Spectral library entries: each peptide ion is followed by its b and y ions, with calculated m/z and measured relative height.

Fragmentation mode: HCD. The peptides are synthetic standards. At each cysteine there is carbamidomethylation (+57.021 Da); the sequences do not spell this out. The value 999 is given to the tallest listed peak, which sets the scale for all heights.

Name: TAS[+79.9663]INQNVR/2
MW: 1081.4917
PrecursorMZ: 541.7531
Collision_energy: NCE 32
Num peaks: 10
173.092 210 b2
175.119 180 y1
274.187 50 y2
315.670 70 y5^2
340.090 50 b3
388.230 150 y3
516.289 270 y4
630.332 999 y5
743.416 250 y6
910.414 200 y7

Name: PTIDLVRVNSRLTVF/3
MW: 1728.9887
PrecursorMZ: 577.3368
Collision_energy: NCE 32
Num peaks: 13
166.086 40 y1
199.108 170 b2
265.155 10 y2
427.219 30 b4
546.320 20 y9^2
595.854 40 y10^2
652.396 230 y11^2
709.909 370 y12^2
766.451 749 y13^2
782.962 20 b14^2
795.472 30 b7
816.975 999 y14^2
935.531 10 y8

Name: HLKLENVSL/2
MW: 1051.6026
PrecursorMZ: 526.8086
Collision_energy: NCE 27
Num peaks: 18
110.071 280 Imm-H
132.102 250 y1
219.134 959 y2
251.150 410 b2
311.190 30 b5^2
318.202 60 y3
368.211 160 b6^2
379.245 40 b3
417.745 999 b7^2
432.245 30 y4
461.261 929 b8^2
492.329 70 b4
621.372 240 b5
735.415 360 b6
802.467 340 y7
834.483 799 b7
915.551 190 y8
921.515 120 b8

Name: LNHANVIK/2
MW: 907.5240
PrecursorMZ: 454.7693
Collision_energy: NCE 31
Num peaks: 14
147.113 949 y1
228.134 220 b2
260.197 270 y2
341.206 999 y6^2
359.265 30 y3
365.193 220 b3
398.227 779 y7^2
436.230 100 b4
473.308 140 y4
544.345 629 y5
550.273 320 b5
681.404 719 y6
762.426 90 b7
795.447 150 y7

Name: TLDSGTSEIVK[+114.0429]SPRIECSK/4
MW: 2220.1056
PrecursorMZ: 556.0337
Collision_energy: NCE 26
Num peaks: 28
147.113 40 y1
215.139 370 b2
234.145 10 y2
330.166 70 b3
394.175 20 y3
439.903 110 y10^3
445.232 30 y7^2
474.219 20 b5
477.598 60 y11^3
488.748 140 y8^2
520.612 30 y12^3
549.622 120 y13^3
575.267 30 b6
583.305 50 y14^3
602.312 140 y15^3
609.817 490 y9^2
631.323 190 y16^3
659.351 919 y10^2
669.665 999 y17^3
707.360 130 y18^3
715.893 539 y11^2
780.414 290 y12^2
791.342 120 b8
823.930 509 y13^2
874.454 70 y14^2
902.965 150 y15^2
904.426 40 b9
976.488 20 y8

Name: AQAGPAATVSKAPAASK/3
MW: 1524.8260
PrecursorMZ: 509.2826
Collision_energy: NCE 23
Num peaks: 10
200.103 230 b2
271.140 50 b3
473.272 10 y5
480.280 20 y10^2
544.309 10 y6
599.843 100 y13^2
628.354 280 y14^2
663.872 999 y15^2
759.436 20 y8
959.552 10 y10

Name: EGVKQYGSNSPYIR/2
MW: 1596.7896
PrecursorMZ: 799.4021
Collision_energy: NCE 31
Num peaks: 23
175.119 180 y1
187.071 100 b2
286.140 60 b3
288.203 30 y2
414.235 70 b4
451.266 20 y3
542.293 190 b5
548.319 200 y4
635.351 120 y5
656.836 460 y11^2
705.357 120 b6
706.370 80 y12^2
734.881 80 y13^2
749.394 110 y6
762.378 20 b7
836.426 150 y7
893.448 719 y8
963.453 10 b9
1050.485 20 b10
1056.511 999 y9
1184.569 739 y10
1312.664 90 y11
1423.685 20 b13

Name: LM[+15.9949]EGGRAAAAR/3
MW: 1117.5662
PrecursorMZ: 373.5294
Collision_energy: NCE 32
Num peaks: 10
175.119 507 y1
246.156 58 y2
261.127 43 b2
317.193 145 y3
336.699 43 y7^2
365.209 782 y8^2
388.230 188 y4
429.731 999 y9^2
459.267 290 y5
503.248 362 y10^2

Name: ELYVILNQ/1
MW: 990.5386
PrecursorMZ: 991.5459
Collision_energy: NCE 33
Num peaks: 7
147.076 60 y1
243.134 589 b2
261.119 130 y2
374.203 60 y3
406.197 999 b3
505.266 490 b4
618.350 100 b5

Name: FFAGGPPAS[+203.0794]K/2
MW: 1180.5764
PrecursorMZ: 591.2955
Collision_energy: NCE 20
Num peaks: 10
147.113 20 y1
295.144 929 b2
366.181 320 b3
423.203 80 b4
444.227 90 y8^2
480.224 160 b5
702.367 280 y5
759.388 140 y6
816.410 400 y7
887.447 999 y8

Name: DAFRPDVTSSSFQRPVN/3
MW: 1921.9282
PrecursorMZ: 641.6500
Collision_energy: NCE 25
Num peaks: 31
133.061 546 y1
187.071 94 b2
307.174 47 y5^2
329.182 265 y3
334.140 31 b3
351.664 31 b6^2
380.709 203 y6^2
401.198 125 b7^2
424.225 187 y7^2
451.722 375 b8^2
467.741 94 y8^2
485.283 453 y4
490.241 109 b4
495.238 109 b9^2
511.257 109 y9^2
538.754 78 b10^2
561.781 78 y10^2
613.342 999 y5
702.321 156 b6
760.410 687 y6
797.884 593 b14^2
801.389 484 b7
847.442 546 y7
868.939 140 y15^2
895.945 515 b16^2
902.437 343 b8
934.474 281 y8
989.469 219 b9
1021.506 219 y9
1076.501 109 b10
1163.533 125 b11

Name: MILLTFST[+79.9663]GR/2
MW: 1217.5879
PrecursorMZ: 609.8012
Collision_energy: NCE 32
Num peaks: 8
175.119 90 y1
232.140 180 y2
245.132 999 b2
358.216 509 b3
500.186 100 y4
647.255 160 y5
748.303 609 y6
861.387 350 y7